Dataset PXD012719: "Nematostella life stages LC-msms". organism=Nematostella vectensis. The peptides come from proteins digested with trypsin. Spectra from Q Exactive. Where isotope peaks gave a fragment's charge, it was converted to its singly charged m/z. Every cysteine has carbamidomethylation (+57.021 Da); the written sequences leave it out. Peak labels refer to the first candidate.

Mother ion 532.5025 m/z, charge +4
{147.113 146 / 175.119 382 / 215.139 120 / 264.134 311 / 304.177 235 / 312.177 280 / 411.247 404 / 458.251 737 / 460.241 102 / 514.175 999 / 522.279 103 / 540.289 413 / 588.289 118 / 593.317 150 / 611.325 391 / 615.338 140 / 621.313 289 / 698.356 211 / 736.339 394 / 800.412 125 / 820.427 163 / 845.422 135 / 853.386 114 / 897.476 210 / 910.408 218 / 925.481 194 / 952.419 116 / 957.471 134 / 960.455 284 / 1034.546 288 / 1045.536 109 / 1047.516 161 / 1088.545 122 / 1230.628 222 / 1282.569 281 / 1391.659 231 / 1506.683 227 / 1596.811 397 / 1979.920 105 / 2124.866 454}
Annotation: y(1) +R (175.119), y(2) +H (312.177), y(3) +V (411.247), y(4) +E (540.289), y(5) +A (611.325), y(6) +S (698.356), y(7) +F (845.422), y(8) +D (960.455), y(9) +K (1088.545), y(10)++ +S (588.289), y(12) +SE (1391.659), y(13) +D (1506.683), b(2) +RF (304.177), b(4) +PG (458.251), b(5) +Y (621.313), b(6) +D (736.339), b(8) +SE (952.419), b(11) +SKD (1282.569), y(4)-H2O (522.279), y(5)-H2O (593.317)
Best candidate: RFPGYDSESKDFSAEVHR, 99%
Formula: C93H135N27O31 | Calculated monoisotopic mass: 2125.9817 Da | Precursor error: -0.4 ppm | Matched intensity: 54% | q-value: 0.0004 | Residues the ladder does not order: R1-F2, P3-G4, S7-E8